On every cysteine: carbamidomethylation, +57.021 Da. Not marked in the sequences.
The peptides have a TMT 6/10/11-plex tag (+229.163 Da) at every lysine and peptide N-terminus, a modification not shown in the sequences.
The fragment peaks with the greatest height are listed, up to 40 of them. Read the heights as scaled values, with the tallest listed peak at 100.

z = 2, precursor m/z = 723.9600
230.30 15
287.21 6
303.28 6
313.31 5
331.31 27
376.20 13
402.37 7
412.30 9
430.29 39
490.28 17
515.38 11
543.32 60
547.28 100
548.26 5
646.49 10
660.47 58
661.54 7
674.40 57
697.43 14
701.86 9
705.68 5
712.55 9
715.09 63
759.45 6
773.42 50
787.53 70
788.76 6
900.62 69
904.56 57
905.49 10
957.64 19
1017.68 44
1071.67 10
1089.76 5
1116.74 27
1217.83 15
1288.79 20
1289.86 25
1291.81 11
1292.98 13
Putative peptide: TVIMLIGNK
How sure: very high, 99%
Formula: C60[13C]8H121N13[15N]2O16S | Calculated mass: 1445.9046 Da | Error: +0.6 ppm | Intensity explained: 84% | Cleavages seen: 8 of 8 | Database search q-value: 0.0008 | Measured neutral mass: 1445.905 Da | Order not shown by the fragments: none
Peak identities: y3 = 547.28; b5 = 787.53; b6 = 900.62; p-H2O^2+ = 715.09; b3 = 543.32; y4 = 660.47; b4 = 674.40; y6 = 904.56; y5 = 773.42; y7 = 1017.68; b2 = 430.29; y8 = 1116.74; b1 = 331.31; b7 = 957.64; y2 = 490.28; y1 = 376.20; a3 = 515.38; a4 = 646.49; b8 = 1071.67; y6 M+1 = 905.49; b2-H2O = 412.30; y4 M+1 = 661.54; a2 = 402.37; a5 = 759.45; a1 = 303.28; y3 M+1 = 548.26

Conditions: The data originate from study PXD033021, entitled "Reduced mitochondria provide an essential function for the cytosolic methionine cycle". Source organism: Paratrimastix pyriformis. Experimental condition: material: cells; tmt channels: differential centrifugation subcellular fractions (LOPIT). Proteins were digested with trypsin. The mass spectrometer used was Orbitrap Fusion, with CID as the fragmentation method. The fragment scans are low resolution (about ±0.5 m/z).